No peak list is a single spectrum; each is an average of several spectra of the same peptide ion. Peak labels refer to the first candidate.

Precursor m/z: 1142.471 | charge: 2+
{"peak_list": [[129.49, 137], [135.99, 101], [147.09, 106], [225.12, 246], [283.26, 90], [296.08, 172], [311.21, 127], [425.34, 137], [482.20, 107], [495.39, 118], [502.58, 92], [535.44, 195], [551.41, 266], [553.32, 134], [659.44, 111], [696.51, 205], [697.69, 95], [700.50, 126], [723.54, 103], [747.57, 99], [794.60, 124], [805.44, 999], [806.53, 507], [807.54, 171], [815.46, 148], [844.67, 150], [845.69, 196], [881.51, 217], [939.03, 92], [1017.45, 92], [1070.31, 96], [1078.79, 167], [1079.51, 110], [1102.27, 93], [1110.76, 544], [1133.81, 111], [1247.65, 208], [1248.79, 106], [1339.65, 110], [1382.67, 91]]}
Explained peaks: 147.09 = y1; 225.12 = b2; 296.08 = b3; 425.34 = b4; 482.20 = b5; 535.44 = b6-18; 551.41 = y5; 553.32 = b6; 700.50 = b7; 723.54 = y7; 794.60 = y8; 815.46 = b8; 881.51 = y9; 1133.81 = prec-18^2; 1382.67 = y14
Matches:
1. SHAEGAM[Oxidation]DSSVDEASAGDGSM[Oxidation]LK (99%)
Chemical formula: C88H142N26O41S2; Calculated mass: 2282.9267 Da; Explained intensity: 32%; Backbone bonds with an ion: 13 of 22; Order taken from the database: S1-H2, S10-A14, G17-D18, G19-L22

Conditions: Organism: Zea mays. Fragmentation was done with HCD. Fragment m/z values are accurate only to about 0.5.